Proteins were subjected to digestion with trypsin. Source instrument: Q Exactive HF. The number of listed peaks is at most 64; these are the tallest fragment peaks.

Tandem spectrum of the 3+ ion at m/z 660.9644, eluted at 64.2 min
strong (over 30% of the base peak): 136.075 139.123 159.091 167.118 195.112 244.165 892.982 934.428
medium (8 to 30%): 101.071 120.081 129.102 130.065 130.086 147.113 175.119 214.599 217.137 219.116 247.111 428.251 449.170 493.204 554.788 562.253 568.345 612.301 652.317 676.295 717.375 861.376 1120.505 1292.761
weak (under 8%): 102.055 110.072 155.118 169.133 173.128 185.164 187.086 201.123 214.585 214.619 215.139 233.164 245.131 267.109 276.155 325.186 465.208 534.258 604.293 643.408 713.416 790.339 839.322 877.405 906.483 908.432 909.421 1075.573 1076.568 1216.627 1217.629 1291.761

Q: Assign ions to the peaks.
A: y1 +K = 147.113; y2 +E = 276.155; y5 +EQA = 604.293; y6 +L = 717.375; y7 +C[+57.0215] = 877.405; y8 +G = 934.428; y9 +W = 1120.505; b2 +M[+15.9949]V = 247.111; b4 +SD = 449.170; b5 +I = 562.253; b6 +N = 676.295; b7 +N = 790.339; b8 +A = 861.376; y1-H2O = 129.102; y1-NH3 = 130.086; b6-CH4SO = 612.301; a2 = 219.116; a5 = 534.258; Imm-Q = 101.071; Imm-E = 102.055; Imm-W = 159.091

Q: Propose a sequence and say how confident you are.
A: M[+15.9949]VSDINNAWGC[+57.0215]LEQAEK
Confidence: near certain, 99%
Close rivals: none found

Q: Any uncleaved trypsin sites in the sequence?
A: No site was missed.

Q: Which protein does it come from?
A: Alpha-actinin-1 (Actn1, Q7TPR4), residues 360 to 376.

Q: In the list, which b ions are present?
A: b2, b4, b5, b6, b7 and b8.

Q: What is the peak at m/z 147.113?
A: The signal at m/z 147.113 is annotated y1: the last residue (K), charge 1+.